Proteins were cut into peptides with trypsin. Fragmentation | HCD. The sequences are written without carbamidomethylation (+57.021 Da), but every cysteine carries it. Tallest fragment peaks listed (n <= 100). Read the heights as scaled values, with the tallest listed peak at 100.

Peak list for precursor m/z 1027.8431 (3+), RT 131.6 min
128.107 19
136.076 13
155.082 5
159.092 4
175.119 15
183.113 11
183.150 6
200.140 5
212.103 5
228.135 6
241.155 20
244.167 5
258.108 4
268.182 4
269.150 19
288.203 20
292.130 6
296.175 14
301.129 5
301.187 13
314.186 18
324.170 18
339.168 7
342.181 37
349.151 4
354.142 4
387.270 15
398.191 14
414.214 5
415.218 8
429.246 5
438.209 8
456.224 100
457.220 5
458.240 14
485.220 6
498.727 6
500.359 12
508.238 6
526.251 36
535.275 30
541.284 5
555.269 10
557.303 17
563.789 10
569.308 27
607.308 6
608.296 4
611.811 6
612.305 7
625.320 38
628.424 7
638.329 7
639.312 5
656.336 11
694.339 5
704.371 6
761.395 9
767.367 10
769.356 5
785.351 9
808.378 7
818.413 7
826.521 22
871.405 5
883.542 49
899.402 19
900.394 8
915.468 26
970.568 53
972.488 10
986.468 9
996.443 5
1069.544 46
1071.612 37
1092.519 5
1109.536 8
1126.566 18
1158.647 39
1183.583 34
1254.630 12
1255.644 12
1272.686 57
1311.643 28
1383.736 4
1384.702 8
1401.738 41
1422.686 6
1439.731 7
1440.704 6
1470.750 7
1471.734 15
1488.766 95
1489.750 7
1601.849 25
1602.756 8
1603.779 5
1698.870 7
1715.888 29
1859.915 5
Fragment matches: 244.17 (y2); 301.19 (y3); 429.25 (y4); 557.30 (y6); 704.37 (y7); 761.40 (y8); 818.41 (y9); 915.47 (y10); 458.24 (y10^2+); 972.49 (y11); 1069.54 (y12); 535.28 (y12^2+); 1126.57 (y13); 563.79 (y13^2+); 1183.58 (y14); 1254.63 (y15); 1311.64 (y16); 656.34 (y16^2+); 1602.76 (y18); 1859.92 (y21); 269.15 (b2); 398.19 (b3); 526.25 (b4); 625.32 (b5); 785.35 (b6); 899.40 (b7); 996.44 (b8); 1109.54 (b9); 555.27 (y13-17^2+); 1422.69 (y17-17); 508.24 (b4-18); 607.31 (b5-18); 608.30 (b5-17); 1092.52 (b9-17); 241.16 (a2); 871.41 (a7); 212.10 (GGP internal); 349.15 (YQG internal); 485.22 (CNPI internal); 136.08 (imm(Y))
Proposed peptide: (+26.02)-ELEQVCNPIISGLYQGAGGPGPGGFGAQGPK [fairly confident, 90%]
Mass error: +1.6 ppm
Explained intensity: 36%
Cleavages seen: 24 of 30
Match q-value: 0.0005
Residues the ladder does not order: E1-L2, S11-L13, Y14-Q15, G26-A27, P30-K31